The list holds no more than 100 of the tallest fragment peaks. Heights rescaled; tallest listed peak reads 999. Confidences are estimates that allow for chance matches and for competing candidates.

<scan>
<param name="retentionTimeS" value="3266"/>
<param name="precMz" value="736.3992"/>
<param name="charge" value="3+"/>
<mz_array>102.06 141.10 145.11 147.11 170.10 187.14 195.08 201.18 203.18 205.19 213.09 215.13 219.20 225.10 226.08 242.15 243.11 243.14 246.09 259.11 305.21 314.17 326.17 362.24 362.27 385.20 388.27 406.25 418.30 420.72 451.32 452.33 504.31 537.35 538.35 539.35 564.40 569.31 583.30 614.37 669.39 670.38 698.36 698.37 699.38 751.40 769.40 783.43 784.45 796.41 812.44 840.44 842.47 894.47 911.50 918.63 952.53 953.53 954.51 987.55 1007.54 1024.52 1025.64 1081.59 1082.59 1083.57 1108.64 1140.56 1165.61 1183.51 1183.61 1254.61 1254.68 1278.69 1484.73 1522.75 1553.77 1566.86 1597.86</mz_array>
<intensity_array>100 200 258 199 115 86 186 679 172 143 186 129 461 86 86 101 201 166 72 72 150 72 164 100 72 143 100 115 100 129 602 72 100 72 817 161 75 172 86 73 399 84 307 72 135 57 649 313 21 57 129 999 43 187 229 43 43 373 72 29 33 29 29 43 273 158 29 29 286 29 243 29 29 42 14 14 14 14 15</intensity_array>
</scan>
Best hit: [iTRAQ8plex]-TYEAALETIQNMSK[iTRAQ8plex] (prob. 0.99)
PTMs: an iTRAQ 8-plex tag on the N-terminus and an iTRAQ 8-plex tag on K14 | Formula: C82[13C]14H159N23[15N]2O31S | Calculated monoisotopic mass: 2206.1765 Da | Share of listed intensity explained: 53% | From protein: 26S proteasome non-ATPase regulatory subunit 11 (PSMD11, O00231) | Protein's organism: Homo sapiens | Stretches of unproven order: E7-T8
Annotated peaks: 451.32 -> y1 | 538.35 -> y2 | 669.39 -> y3 | 783.43 -> y4 | 911.50 -> y5 | 1254.68 -> y8 | 406.25 -> b1 | 569.31 -> b2 | 698.37 -> b3 | 769.40 -> b4 | 840.44 -> b5 | 953.53 -> b6 | 1183.61 -> b8 | 894.47 -> y5-NH3 | 1007.54 -> y6-NH3 | 751.40 -> b4-H2O | 1165.61 -> b8-H2O | 1278.69 -> b9-H2O | 670.38 -> a3 | 812.44 -> a5 | 242.15 -> int IQ | 243.11 -> int QN | 243.14 -> int LE | 246.09 -> int NM | 314.17 -> int ALE | 102.06 -> Imm-E | 305.21 -> cleaved tag

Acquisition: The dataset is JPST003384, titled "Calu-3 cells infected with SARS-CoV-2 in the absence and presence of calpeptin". Origin (species): Homo sapiens. The sample: strain: Calu-3; material: cells. The enzyme used for digestion was trypsin. Instrument of acquisition: TripleTOF 5600.